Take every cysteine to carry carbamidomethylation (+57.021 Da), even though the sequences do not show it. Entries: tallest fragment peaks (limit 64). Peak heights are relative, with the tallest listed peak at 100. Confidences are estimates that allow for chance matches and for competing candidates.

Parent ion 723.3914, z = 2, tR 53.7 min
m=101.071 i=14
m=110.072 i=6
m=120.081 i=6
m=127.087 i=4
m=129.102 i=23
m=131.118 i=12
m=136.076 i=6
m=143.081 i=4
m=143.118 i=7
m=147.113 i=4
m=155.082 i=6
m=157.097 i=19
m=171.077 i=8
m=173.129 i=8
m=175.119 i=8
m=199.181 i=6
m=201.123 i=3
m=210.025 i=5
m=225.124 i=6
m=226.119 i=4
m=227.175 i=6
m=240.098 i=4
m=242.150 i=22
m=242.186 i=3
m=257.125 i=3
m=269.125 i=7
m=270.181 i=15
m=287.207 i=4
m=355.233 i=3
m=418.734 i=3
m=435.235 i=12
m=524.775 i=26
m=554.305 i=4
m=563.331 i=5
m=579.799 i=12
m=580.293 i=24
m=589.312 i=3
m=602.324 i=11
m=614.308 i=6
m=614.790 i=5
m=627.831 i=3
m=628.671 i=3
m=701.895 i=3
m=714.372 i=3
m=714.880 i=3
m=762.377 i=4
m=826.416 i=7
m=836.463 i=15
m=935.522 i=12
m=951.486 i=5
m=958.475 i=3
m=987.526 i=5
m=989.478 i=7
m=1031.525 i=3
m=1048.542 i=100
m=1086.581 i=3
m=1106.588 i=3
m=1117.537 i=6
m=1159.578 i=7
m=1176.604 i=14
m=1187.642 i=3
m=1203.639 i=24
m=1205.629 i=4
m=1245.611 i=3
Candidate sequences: {"[Carbamyl]-LIQPDSSVKPYR": 0.99}
Formula: C64H104N18O20 | Monoisotopic mass: 1444.7674 Da | Mass error: +0.6 ppm | Protein match: Fibrinogen beta chain (FGB, P02675) | Protein positions: 256-267 | Species: Homo sapiens | Observed mass: 1444.768 Da
Explained peaks: y1 at 175.119, y3 at 435.235, y4 at 563.331, y7 at 836.463, y7++ at 418.734, y8 at 951.486, y9 at 1048.542, y9++ at 524.775, y10 at 1176.604, b1 at 157.097, b2 at 270.181, y9-NH3 at 1031.525, y10-NH3 at 1159.578, y10-H2O++ at 579.799, y10-NH3++ at 580.293, a1 at 129.102, a2 at 242.186, precursor-NH3++ at 714.880, internal QP at 226.119, internal IQ at 242.150, imm. Q at 101.071, imm. Y at 136.076

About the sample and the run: The sample analysed here came from Homo sapiens. Sample details: material: lung tissue; clinical group: adjacent non-malignant lung tissue; method: nanoLC-MS/MS, Q Exactive Plus, data-dependent, label-free. Fragmentation was done with HCD.